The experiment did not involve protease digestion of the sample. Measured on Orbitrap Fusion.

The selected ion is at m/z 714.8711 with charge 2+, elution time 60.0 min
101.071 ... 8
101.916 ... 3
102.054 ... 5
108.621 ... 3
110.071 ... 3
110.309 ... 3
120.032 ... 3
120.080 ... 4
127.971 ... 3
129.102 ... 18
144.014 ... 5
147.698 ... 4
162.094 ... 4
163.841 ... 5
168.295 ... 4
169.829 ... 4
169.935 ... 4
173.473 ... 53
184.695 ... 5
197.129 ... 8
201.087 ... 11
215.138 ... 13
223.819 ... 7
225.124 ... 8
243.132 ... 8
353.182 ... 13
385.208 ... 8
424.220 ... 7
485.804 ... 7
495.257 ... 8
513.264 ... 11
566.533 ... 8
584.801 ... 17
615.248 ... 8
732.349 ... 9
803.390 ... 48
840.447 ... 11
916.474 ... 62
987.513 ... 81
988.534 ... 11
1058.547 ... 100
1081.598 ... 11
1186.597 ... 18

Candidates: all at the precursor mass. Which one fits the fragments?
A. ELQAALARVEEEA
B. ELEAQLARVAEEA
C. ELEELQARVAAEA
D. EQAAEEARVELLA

The answer is A. Matching b and y ions: 9 for A, 3 for B, 2 for C and 0 for D.

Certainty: very high, 99%
Ions assigned: 101.071 = imm Q | 102.054 = a1 | 201.087 = y2-H2O | 215.138 = a2 | 225.124 = b2-H2O | 243.132 = b2 | 353.182 = b3-H2O | 424.220 = b4-H2O | 495.257 = b5-H2O | 513.264 = b5 | 584.801 = y11-H2O++ | 732.349 = y6 | 803.390 = y7 | 916.474 = y8 | 987.513 = y9 | 1058.547 = y10 | 1081.598 = b10 | 1186.597 = y11